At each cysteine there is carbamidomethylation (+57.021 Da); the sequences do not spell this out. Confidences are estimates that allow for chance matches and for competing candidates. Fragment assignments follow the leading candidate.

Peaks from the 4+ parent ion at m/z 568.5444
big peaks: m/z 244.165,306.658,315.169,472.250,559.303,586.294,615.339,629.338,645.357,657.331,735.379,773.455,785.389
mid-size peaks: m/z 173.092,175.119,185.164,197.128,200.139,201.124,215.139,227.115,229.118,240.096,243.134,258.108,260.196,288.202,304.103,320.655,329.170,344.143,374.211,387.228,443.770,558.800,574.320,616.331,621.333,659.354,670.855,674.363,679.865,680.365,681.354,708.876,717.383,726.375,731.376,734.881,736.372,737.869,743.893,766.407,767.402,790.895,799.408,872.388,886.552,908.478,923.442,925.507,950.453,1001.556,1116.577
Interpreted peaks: 260.196 = y2 +LK, 574.320 = y5 +ENA, 645.357 = y6 +A, 773.455 = y7 +K, 387.228 = y7++, 443.770 = y8++ +L, 1001.556 = y9 +D, 1116.577 = y10 +D, 558.800 = y10++, 615.339 = y11++ +I, 679.865 = y12++ +E, 743.893 = y13++ +Q, 472.250 = b4, 586.294 = b5 +N, 657.331 = b6 +A, 329.170 = b6++, 785.389 = b7 +Q, 670.855 = y12-H2O++, 734.881 = y13-H2O++, 735.379 = y13-NH3++, 799.408 = y14-NH3++, 227.115 = b2-NH3, 320.655 = b6-NH3++, 629.338 = a6, 200.139 = int(KA), 201.124 = int(LD-CO), 215.139 = int(EI-CO), 229.118 = int(LD), 240.096 = int(QE-H2O), 243.134 = int(EI), 258.108 = int(QE), 344.143 = int(IDD), 559.303 = y10++ 13C, 680.365 = y12++ 13C
Best hit: SRLDNAQQEIDDLKAENALK - firm
Chemical formula: C94H159N29O36; Monoisotopic mass: 2270.1503 Da; Precursor mass error: -0.8 ppm; Share of listed intensity explained: 62%; Backbone bonds with an ion: 13 of 19; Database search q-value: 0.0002; Source protein: Uncharacterized protein (pdam_00001018, A0A3M6T619)

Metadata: Source organism: Pocillopora acuta. Sample details: material: whole larvae (pool of 10); time: stage 4 settler. The digest was prepared with trypsin. Instrument = Q Exactive HF; fragmentation = HCD.